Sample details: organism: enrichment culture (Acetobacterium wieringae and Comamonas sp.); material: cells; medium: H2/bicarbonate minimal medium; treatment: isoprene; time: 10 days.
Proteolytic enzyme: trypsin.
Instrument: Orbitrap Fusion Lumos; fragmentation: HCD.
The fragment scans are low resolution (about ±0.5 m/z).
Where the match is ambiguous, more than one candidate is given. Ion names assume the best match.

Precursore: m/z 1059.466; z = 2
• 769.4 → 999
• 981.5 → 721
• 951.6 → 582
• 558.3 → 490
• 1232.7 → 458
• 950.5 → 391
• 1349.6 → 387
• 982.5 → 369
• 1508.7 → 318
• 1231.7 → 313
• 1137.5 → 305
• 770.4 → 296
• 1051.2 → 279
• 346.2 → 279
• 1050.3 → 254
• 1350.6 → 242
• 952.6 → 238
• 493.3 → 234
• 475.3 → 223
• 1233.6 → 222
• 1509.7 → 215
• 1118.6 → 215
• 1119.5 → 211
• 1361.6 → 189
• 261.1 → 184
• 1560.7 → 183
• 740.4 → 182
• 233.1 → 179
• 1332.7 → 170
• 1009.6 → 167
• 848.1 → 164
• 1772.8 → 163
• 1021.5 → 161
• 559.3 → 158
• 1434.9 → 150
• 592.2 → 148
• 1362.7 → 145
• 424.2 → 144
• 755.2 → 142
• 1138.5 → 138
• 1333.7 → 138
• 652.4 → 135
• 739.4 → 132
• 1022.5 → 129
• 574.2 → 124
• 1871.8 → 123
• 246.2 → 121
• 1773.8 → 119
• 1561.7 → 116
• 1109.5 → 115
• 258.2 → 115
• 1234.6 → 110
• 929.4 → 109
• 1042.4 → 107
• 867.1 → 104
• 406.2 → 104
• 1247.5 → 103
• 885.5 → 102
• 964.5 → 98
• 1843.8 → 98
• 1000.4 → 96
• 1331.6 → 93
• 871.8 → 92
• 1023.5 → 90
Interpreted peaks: a2 233.1, y2-NH3 258.2, b2 261.1, y3 346.2, b3-H2O 406.2, b3 424.2, b4-H2O 493.3, y5 558.3, y5 iso1 559.3, b5-H2O 592.2, b6-H2O 739.4, y13(2+) 755.2, y7 769.4, y7 iso1 770.4, y15(2+) 848.1, y16(2+) 929.4, y9-NH3 964.5, y9 981.5, y9 iso1 982.5, b8 1000.4, p-H2O(2+) 1050.3, y10 1118.6, b9 1137.5, b9 iso1 1138.5, b10 1234.6, y11 1247.5, b11-H2O 1331.6, b11 1349.6, b11 iso1 1350.6, y12 1361.6, y12 iso1 1362.7, y13 1508.7, y13 iso1 1509.7, b13 1560.7, b13 iso1 1561.7, b15 1772.8, b15 iso1 1773.8, b16 1843.8
Putative peptide: EMYSVFNEHPDPNPDAQK
Assignment confidence: 99%
Mods: none
Chemical formula: C92H132N24O32S
Explained intensity: 63%
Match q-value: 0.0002
Precursor neutral mass: 2116.917 Da
Order not fixed by the main ion series: E1-M2, S4-V5, P12-N13, P14-D15, Q17-K18